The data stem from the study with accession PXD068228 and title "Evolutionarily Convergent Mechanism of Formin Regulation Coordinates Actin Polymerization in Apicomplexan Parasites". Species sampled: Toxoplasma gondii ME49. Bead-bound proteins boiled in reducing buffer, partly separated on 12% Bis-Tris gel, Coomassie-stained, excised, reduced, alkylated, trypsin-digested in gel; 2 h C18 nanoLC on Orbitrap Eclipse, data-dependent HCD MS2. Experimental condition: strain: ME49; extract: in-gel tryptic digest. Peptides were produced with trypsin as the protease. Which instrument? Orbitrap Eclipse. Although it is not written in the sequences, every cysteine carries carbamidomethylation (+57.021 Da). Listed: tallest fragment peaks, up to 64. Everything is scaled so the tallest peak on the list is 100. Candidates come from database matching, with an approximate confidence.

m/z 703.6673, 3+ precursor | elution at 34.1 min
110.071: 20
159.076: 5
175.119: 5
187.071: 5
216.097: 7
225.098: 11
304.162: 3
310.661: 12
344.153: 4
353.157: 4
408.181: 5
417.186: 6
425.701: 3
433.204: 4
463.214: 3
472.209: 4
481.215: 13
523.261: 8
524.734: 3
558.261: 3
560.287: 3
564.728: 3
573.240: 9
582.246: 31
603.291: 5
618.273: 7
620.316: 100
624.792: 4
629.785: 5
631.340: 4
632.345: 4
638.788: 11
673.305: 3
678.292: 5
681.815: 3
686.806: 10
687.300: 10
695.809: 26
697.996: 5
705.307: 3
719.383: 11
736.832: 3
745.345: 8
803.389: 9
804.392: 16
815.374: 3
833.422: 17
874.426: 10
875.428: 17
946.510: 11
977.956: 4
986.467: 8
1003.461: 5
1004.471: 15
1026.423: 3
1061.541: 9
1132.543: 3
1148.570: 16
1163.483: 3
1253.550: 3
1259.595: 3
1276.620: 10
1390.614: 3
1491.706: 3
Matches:
* HSAANHSQQSDLNVPGFSGR 99%
PTMs: none | Formula: C87H133N31O31 | Monoisotopic mass: 2107.9784 Da | Mass error: +0.8 ppm | Share of listed intensity explained: 76% | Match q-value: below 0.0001 | From protein: Uncharacterized protein (TGME49_308860, A0A125YYN9) | Order not fixed by the main ion series: A3-N5, G16-G19
Peak assignments: y1 = 175.119 | y5 = 523.261 | y6 = 620.316 | y6(2+) = 310.661 | y7 = 719.383 | y8 = 833.422 | y9 = 946.510 | y10 = 1061.541 | y11 = 1148.570 | y12 = 1276.620 | y19(2+) = 986.467 | b2 = 225.098 | b5 = 481.215 | b6 = 618.273 | b7 = 705.307 | b7(2+) = 353.157 | b8(2+) = 417.186 | b10(2+) = 524.734 | b11 = 1163.483 | b11(2+) = 582.246 | b12(2+) = 638.788 | b13 = 1390.614 | b13(2+) = 695.809 | b14(2+) = 745.345 | y6-17 = 603.291 | y12-17 = 1259.595 | y19-17(2+) = 977.956 | b7-18 = 687.300 | b7-18(2+) = 344.153 | b8-18(2+) = 408.181 | b9-18(2+) = 472.209 | b11-18(2+) = 573.240 | b12-18(2+) = 629.785 | b13-18(2+) = 686.806 | b14-17(2+) = 736.832 | precursor-17(3+) = 697.996 | internal SA = 159.076 | internal SQ = 216.097 | imm. H = 110.071